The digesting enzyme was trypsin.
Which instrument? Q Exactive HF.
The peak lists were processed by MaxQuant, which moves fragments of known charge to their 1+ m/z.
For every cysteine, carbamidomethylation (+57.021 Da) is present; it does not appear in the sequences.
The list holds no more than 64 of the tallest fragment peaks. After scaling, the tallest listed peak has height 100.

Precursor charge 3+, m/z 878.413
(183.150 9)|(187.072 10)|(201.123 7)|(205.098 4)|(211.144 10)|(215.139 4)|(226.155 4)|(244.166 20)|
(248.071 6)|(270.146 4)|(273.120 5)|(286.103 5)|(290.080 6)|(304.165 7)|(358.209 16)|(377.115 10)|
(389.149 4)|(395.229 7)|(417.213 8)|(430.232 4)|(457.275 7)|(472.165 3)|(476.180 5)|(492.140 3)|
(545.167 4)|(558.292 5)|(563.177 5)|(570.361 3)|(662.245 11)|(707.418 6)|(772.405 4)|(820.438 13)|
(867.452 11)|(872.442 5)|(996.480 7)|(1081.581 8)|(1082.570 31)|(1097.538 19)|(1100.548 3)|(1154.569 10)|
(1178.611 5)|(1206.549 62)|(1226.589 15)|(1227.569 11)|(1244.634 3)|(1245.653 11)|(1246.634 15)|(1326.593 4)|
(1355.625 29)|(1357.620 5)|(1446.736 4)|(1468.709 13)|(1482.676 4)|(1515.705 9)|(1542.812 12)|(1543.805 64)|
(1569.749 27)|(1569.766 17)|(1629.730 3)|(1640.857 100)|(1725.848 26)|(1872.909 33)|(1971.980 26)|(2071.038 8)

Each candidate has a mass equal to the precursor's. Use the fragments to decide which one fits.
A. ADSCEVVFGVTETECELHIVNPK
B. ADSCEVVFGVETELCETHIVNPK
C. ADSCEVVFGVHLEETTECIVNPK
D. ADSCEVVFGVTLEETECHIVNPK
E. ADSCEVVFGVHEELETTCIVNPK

ADSCEVVFGVTLEETECHIVNPK, option D. Matched fragment ions of the b and y series: 15 for A, 15 for B, 13 for C, 20 for D and 13 for E.

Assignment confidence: 0.99
Fragment matches: 244.166 [y2], 358.209 [y3], 457.275 [y4], 570.361 [y5], 707.418 [y6], 867.452 [y7], 996.480 [y8], 1097.538 [y9], 1226.589 [y10], 1355.625 [y11], 1468.709 [y12], 1569.766 [y13], 1725.848 [y15], 1872.909 [y16], 1971.980 [y17], 2071.038 [y18], 1100.548 [y19²⁺], 187.072 [b2], 563.177 [b5], 662.245 [b6], 226.155 [y2-H2O], 545.167 [b5-H2O], 304.165 [internal-VFG], 377.115 [internal-SCE], 389.149 [internal-CEV], 476.180 [internal-SCEV], 492.140 [internal-DSCE]